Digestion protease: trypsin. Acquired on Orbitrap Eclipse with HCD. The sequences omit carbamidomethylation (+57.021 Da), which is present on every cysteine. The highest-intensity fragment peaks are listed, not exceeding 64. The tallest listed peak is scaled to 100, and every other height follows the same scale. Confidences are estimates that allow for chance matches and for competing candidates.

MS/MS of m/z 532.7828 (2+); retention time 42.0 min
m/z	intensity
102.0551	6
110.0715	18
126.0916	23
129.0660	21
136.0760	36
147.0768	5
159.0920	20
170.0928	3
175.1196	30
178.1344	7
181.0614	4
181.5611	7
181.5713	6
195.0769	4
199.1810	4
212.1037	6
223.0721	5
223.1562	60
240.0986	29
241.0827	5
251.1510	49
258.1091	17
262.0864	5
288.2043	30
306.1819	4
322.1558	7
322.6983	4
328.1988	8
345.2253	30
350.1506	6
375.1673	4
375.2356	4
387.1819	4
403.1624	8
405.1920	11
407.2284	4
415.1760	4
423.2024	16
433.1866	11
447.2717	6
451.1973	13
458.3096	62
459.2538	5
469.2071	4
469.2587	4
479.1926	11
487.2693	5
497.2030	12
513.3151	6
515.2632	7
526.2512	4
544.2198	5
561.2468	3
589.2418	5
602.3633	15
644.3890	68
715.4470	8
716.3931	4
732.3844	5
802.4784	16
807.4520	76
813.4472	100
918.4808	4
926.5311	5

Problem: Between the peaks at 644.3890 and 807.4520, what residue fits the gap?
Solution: The gap comes to 163.0630. The residue that fits is tyrosine (Y), residue mass 163.0633.

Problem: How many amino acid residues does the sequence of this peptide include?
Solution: The peptide has 7 residues.

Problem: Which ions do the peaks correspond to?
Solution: y1 at 175.1196, y2 at 345.2253, y3 at 458.3096, y4 at 644.3890, y4^2 at 322.6983, y5 at 807.4520, b2 at 258.1091, y2-NH3 at 328.1988, y6-NH3 at 918.4808, b2-H2O at 240.0986, b2-NH3 at 241.0827, b3-H2O at 403.1624, b4-H2O at 589.2418, a1 at 102.0551, internal-YW-CO at 322.1558, internal-YW at 350.1506, K(ac)-NH3 immonium at 126.0916, Y immonium at 136.0760, W immonium at 159.0920

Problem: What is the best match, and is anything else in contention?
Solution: EQYWIK[Acetyl]R
Match probability: 99%